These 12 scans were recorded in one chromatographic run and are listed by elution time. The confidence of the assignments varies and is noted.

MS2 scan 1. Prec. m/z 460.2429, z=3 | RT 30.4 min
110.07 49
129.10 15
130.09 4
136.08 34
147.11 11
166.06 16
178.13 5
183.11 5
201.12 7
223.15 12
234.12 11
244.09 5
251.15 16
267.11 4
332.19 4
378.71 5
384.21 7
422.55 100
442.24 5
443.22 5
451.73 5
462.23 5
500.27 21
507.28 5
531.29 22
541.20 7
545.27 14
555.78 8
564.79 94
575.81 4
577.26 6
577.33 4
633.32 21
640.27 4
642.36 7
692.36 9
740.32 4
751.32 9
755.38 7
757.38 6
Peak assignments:
immonium H 110.07
a2 223.15
EN internal 244.09
b2 251.15
HE internal 267.11
y11+++ 422.55
y9++ 500.27
y5 545.27
y10-H2O++ 555.78
y10++ 564.79
y11++ 633.32
y7-NH3 755.38
ID: LHENIARPSRAD (90%)

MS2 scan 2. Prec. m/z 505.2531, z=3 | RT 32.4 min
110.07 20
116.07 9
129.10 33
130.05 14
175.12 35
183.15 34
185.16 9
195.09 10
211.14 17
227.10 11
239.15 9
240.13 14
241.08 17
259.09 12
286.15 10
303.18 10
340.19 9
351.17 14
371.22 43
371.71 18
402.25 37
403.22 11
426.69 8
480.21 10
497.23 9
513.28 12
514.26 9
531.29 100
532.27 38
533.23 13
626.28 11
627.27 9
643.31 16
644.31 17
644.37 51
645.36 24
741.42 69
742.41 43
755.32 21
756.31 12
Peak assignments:
y1 175.12
PL-CO internal 183.15
PL internal 211.14
EP internal 227.10
b2-H2O 239.15
b2-NH3 240.13
Q(deam)E-H2O internal 241.08
Q(deam)E internal 259.09
y2-NH3 286.15
y2 303.18
EPL internal 340.19
y6++ 371.22
y3 402.25
b7-H2O++ 426.69
b4-H2O 497.23
y4-H2O 513.28
y4-NH3 514.26
y4 531.29
b5-H2O 626.28
b5-NH3 627.27
y5 644.37
y6 741.42
b6-H2O 755.32
ID: QKQ(deam)EEEPLEVQR (85%); alternatively Q(deam)KQEEEPLEVQR (10%)
Too few site-determining ions to place the modification firmly.

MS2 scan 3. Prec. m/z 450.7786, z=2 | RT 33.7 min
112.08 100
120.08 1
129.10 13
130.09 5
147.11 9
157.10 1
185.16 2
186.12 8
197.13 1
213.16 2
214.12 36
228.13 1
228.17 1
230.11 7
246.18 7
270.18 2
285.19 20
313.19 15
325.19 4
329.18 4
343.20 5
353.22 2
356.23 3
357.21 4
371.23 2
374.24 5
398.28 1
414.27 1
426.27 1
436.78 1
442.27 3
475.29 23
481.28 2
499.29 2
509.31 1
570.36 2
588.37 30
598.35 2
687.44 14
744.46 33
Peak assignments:
a1 129.10
y1-NH3 130.09
y1 147.11
GV internal 157.10
VI-CO internal 185.16
a2 186.12
VI internal 213.16
b2 214.12
QV internal 228.13
y2-H2O 228.17
TQ internal 230.11
y2 246.18
GVI internal 270.18
a3 285.19
b3 313.19
ITQ-H2O internal 325.19
TQV internal 329.18
ITQ internal 343.20
y3-H2O 356.23
y3-NH3 357.21
GVIT internal 371.23
y3 374.24
a4 398.28
b4 426.27
p-NH3++ 442.27
y4 475.29
b5-H2O 509.31
y5-H2O 570.36
y5 588.37
y6 687.44
y7 744.46
ID: K(fo)GVITQVK (90%)

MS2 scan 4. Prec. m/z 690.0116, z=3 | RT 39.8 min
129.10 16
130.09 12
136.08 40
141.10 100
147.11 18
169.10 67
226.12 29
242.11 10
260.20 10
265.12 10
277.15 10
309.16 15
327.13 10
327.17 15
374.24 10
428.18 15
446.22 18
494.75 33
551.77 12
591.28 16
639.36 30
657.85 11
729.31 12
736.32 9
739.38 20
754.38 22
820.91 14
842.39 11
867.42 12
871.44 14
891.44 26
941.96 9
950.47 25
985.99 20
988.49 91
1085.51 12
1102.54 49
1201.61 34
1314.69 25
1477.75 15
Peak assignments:
y1-H2O 129.10
y1-NH3 130.09
immonium Y 136.08
a2 141.10
y1 147.11
b2 169.10
b3 226.12
y2 260.20
TY internal 265.12
YL internal 277.15
b4-H2O 309.16
YY internal 327.13
b4 327.17
y3 374.24
TYY internal 428.18
y7++ 446.22
y8++ 494.75
y9++ 551.77
b6 591.28
y5 639.36
y11++ 657.85
PHDHQN internal 729.31
y12++ 739.38
y6 754.38
y13++ 820.91
b8 867.42
y14++ 871.44
y7 891.44
y16-NH3++ 941.96
y16++ 950.47
y17++ 985.99
y8 988.49
y9-NH3 1085.51
y9 1102.54
y10 1201.61
y11 1314.69
y12 1477.75
ID: PAGTTYYLVNPHDHQNLK (99%)

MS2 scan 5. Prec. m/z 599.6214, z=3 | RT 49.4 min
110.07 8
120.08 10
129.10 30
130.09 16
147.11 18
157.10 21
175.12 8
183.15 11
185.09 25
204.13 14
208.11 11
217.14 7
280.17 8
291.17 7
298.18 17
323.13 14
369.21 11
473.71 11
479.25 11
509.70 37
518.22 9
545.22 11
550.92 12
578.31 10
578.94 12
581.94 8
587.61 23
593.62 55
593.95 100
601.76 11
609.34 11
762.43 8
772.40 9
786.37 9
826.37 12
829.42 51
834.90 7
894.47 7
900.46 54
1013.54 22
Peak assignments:
y1-H2O 129.10
y1-NH3 130.09
y1 147.11
y2 204.13
b2-H2O 208.11
y3 291.17
b3-NH3 323.13
y5 479.25
y6 578.31
p-H2O+++ 593.62
p-NH3+++ 593.95
y8 762.43
y15++ 786.37
y16++ 834.90
ID: QPNMILQGDAIVTSSGK + a calcium ion in place of two protons (+37.947 Da) (site open) (90%)

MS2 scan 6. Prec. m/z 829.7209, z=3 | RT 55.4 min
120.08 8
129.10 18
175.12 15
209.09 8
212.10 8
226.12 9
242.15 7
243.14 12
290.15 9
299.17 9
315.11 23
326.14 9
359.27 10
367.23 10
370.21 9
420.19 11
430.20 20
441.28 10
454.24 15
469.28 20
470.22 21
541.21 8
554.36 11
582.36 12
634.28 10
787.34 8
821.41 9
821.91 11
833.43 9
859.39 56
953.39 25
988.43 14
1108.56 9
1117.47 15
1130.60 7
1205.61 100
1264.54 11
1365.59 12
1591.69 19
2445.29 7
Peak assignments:
immonium F 120.08
y1 175.12
PQ internal 226.12
b3 242.15
y2 290.15
b4 299.17
PGC(cam) internal 315.11
y7++ 430.20
a6 441.28
b6 469.28
PGC(cam)PE internal 541.21
a7 554.36
b7 582.36
y5 634.28
y13-H2O++ 787.34
y7 859.39
y16++ 953.39
y8 988.43
y9 1117.47
b13-H2O 1205.61
y10 1264.54
y11 1365.59
y13 1591.69
ID: GALGVAIPGC(cam)PETFEEPQEQSN(deam)R (95%)

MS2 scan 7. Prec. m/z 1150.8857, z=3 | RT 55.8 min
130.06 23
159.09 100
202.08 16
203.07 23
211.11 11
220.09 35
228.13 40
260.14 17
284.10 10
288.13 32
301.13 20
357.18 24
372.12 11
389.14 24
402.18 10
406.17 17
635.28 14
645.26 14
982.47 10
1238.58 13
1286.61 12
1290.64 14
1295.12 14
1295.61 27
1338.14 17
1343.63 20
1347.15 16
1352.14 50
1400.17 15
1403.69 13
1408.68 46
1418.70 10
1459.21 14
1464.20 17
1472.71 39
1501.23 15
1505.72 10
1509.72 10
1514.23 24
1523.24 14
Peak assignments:
immonium W 159.09
y2-H2O 202.08
y2-NH3 203.07
b2-NH3 211.11
y2 220.09
b2 228.13
TW-CO internal 260.14
TW internal 288.13
WN internal 301.13
b3 357.18
y3-NH3 389.14
C(cam)QL internal 402.18
y3 406.17
y5 635.28
b5 645.26
b21++ 1238.58
b23++ 1295.61
y24-H2O++ 1338.14
b24-NH3++ 1343.63
y24++ 1347.15
b24++ 1352.14
b25-NH3++ 1400.17
y25++ 1403.69
b25++ 1408.68
y26-NH3++ 1459.21
b26-NH3++ 1464.20
b26++ 1472.71
b27-H2O++ 1514.23
b27++ 1523.24
ID: LNEC(cam)QLNNLNALEPDHRVESEGGLIQTWNS (90%)

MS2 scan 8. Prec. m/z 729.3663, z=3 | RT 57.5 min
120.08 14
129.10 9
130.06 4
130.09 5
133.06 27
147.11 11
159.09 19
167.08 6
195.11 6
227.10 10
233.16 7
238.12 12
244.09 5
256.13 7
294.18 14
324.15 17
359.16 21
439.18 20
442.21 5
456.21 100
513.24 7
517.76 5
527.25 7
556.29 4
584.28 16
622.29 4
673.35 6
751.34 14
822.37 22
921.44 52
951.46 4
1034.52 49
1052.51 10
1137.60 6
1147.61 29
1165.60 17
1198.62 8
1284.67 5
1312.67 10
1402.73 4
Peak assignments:
y1 133.06
immonium W 159.09
PP internal 195.11
PE internal 227.10
PSA-H2O internal 238.12
y2-H2O 244.09
PSA internal 256.13
PPE internal 324.15
y3 359.16
y4-NH3 439.18
PSAW internal 442.21
y4 456.21
PSAWA internal 513.24
b10++ 517.76
y5 527.25
PSAWAA internal 584.28
b6 622.29
b7 751.34
b8 822.37
b9 921.44
b10 1034.52
b11 1147.61
b14 1402.73
ID: AVDAQHEAVILPSAWAAPPEN (99%)

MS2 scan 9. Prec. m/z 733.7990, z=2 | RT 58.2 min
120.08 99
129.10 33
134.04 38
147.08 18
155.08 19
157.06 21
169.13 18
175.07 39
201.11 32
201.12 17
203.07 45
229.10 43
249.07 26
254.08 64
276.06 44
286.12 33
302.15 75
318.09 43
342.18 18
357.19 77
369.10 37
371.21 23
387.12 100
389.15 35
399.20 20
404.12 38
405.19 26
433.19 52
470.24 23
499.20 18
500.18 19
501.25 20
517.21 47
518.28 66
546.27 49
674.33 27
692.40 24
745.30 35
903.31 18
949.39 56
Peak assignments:
immonium F 120.08
y1 134.04
y2 249.07
GPM internal 286.12
b3 302.15
y3 318.09
PMI internal 342.18
y4-H2O 387.12
C(cam)DL internal 389.15
GPMI internal 399.20
QC(cam)D internal 404.12
a4 405.19
b4 433.19
PMIQ internal 470.24
IQC(cam)D internal 517.21
a5 518.28
b5 546.27
b6 674.33
PMIQC(cam)D internal 745.30
y8-H2O 903.31
b8 949.39
ID: FGPMIQC(cam)DLSS(-h2o)DD (75%); alternatively FGPMIQC(cam)DLS(-h2o)SDD (10%)
Too few site-determining ions to place the modification firmly.

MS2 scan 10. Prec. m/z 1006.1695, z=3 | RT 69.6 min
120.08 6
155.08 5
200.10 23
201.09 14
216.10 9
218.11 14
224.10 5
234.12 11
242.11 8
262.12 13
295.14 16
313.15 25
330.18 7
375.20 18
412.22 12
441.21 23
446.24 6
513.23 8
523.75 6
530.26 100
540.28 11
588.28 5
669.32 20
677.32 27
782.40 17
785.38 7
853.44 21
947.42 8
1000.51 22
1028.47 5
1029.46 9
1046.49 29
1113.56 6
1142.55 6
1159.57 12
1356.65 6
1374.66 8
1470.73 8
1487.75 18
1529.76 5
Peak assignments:
immonium F 120.08
PG internal 155.08
y2-H2O 200.10
y2-NH3 201.09
SQ internal 216.10
y2 218.11
PGS-H2O internal 224.10
a2 234.12
PGS internal 242.11
b2 262.12
PSQ-H2O internal 295.14
PSQ internal 313.15
b3 375.20
PSQV internal 412.22
PGSAQ internal 441.21
b4 446.24
y6-NH3 513.23
y6 530.26
PSQVQ internal 540.28
PSQVQE internal 669.32
y7 677.32
b9 947.42
b10-H2O 1028.47
b10-NH3 1029.46
b10 1046.49
b11-NH3 1142.55
b11 1159.57
b13-H2O 1356.65
b13 1374.66
b14-NH3 1470.73
b14 1487.75
y15 1529.76
ID: NFLAGSQDNVISQIPSQVQELAFPGSAQA (90%)

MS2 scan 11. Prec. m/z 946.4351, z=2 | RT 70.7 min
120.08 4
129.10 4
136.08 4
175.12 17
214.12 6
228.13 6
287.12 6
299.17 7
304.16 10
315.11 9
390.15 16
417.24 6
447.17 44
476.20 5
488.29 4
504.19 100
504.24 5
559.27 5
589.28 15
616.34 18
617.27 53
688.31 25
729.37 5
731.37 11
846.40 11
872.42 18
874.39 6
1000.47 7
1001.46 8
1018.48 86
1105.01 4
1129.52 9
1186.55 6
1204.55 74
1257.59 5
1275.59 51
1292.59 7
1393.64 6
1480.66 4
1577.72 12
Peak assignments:
immonium F 120.08
y1 175.12
VGG internal 214.12
GGL internal 228.13
GGLA internal 299.17
y2 304.16
b3 390.15
y3 417.24
b4 447.17
a5 476.20
y4 488.29
b5 504.19
a6 589.28
y5 616.34
b6 617.27
b7 688.31
y6 731.37
y7 846.40
b8 874.39
y9-H2O 1000.47
y9-H2O 13C 1001.46
y9 1018.48
y10-H2O 1186.55
y10 1204.55
y11-H2O 1257.59
y11 1275.59
ID: C(pyrocam)FVGGLAWATDDQALER (70%)

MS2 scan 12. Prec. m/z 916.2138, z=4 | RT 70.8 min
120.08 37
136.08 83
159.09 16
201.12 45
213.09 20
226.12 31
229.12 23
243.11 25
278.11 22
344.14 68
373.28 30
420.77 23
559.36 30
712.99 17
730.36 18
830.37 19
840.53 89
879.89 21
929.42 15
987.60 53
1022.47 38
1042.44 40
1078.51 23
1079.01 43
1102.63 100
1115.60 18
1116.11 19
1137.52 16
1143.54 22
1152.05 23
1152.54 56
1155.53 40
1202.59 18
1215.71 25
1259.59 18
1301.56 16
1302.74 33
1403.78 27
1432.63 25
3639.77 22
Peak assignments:
immonium F 120.08
immonium Y 136.08
immonium W 159.09
SI internal 201.12
PD internal 213.09
PQ internal 226.12
DI internal 229.12
b2 243.11
YN internal 278.11
y3 373.28
y7++ 420.77
y4 559.36
b8 830.37
y7 840.53
y8 987.60
b10 1042.44
y9 1102.63
y21++ 1115.60
b11-H2O 1137.52
b11 1155.53
y10 1215.71
b12-NH3 1301.56
y11 1302.74
y12 1403.78
b13 1432.63
ID: QNIGQN(deam)SSPDIYNPQAGSITTATSLDFPALWLLK (60%); alternatively QNIGQ(deam)NSSPDIYNPQAGSITTATSLDFPALWLLK (20%); alternatively QN(deam)IGQNSSPDIYNPQAGSITTATSLDFPALWLLK (5%)
Too few site-determining ions to place the modification firmly.

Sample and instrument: Sample details: organism: Glycine max; material: soybean protein isolate; extract: alkaline extraction, acid precipitation, soluble at pH 7.2, ultrafiltration 3 kDa. The digest was prepared with trypsin. Acquired on Orbitrap Exploris 480 with HCD.